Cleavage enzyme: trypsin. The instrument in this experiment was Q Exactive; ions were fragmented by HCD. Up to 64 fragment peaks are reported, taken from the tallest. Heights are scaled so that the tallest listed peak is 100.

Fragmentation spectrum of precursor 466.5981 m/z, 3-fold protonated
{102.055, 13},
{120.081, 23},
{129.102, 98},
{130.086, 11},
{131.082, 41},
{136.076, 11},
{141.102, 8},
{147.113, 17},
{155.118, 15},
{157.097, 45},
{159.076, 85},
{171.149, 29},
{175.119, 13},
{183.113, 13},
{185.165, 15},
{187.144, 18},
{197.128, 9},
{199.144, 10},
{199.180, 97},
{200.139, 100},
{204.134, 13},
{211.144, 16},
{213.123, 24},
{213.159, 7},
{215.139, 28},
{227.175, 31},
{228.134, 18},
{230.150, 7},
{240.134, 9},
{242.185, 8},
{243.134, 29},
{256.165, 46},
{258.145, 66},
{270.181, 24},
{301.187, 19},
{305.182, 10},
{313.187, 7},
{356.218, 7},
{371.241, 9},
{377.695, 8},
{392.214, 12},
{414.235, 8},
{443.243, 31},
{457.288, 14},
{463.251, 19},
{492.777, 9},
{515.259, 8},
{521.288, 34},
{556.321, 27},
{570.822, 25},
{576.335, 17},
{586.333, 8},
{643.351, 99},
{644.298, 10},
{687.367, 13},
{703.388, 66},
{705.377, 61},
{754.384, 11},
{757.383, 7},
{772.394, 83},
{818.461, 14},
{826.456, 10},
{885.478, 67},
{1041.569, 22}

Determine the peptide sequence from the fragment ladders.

The precursor's neutral mass is 1396.772 Da, given m/z 466.5981 and charge 3+.

y ladder, read from the C-terminal end, beginning with water plus a proton (19.018):
y1 147.113: +128.095 = K
y2 204.134: +57.021 = G
y3 301.187: +97.053 = P
y4 457.288: +156.101 = R
y5 586.333: +129.045 = E
y6 643.351: +57.018 = G
y7 772.394: +129.043 = E
y8 885.478: +113.084 = L/I
y(n) 1041.569: +156.091 = a gap that could be R, or G + V
From: last y ion; to: whole peptide (MH+); difference: 356.21 = a gap (residues unknown)

Stepping through the b ions from the N-terminus, beginning from a proton (1.007):
b2 159.076: +158.069 = a gap that could be A + S, or G + T
b3 258.145: +99.069 = V
b(n) 414.235: +156.090 = a gap that could be R, or G + V

Given the precursor mass, the b ion at 258.145 and the y ion at 1041.569 break bonds that are 99.07 apart: V
Given the precursor mass, the b ion at 414.235 and the y ion at 1041.569 break bonds that are 57.02 apart: G
Given the precursor mass, the b ion at 414.235 and the y ion at 885.478 break bonds that are 99.07 apart: V

Together the steps give [158.069 Da]VVGVLEGERPGK, with each open stretch written as its mass. I and L are not distinguished.

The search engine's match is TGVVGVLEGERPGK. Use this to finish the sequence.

- TG: calculated 158.069, observed 158.069
The peptide's calculated mass is 1396.767 Da.

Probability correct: 99%
Annotated peaks:
Imm-E 102.055
y_1-18 129.102
y_1-17 130.086
a_2 131.082
y_1 147.113
b_2 159.076
y_2 204.134
a_3 230.150
b_3-18 240.134
internal GVV 256.165
b_3 258.145
internal GVL 270.181
y_3 301.187
internal GVVG 313.187
y_7-18^2 377.695
b_5 414.235
y_8^2 443.243
y_4 457.288
y_9^2 492.777
y_10^2 521.288
y_11^2 570.822
y_5 586.333
y_6 643.351
y_7-18 754.384
y_7 772.394
y_8 885.478
y_10 1041.569
Another precursor seems to contribute: LLEIASTGK, 2+, precursor 466.28. Ions: b_2 227.175, y_3 305.182, b_3 356.218, y_4 392.214, y_5 463.251, y_6 576.335, y_7 705.377, y_8 818.461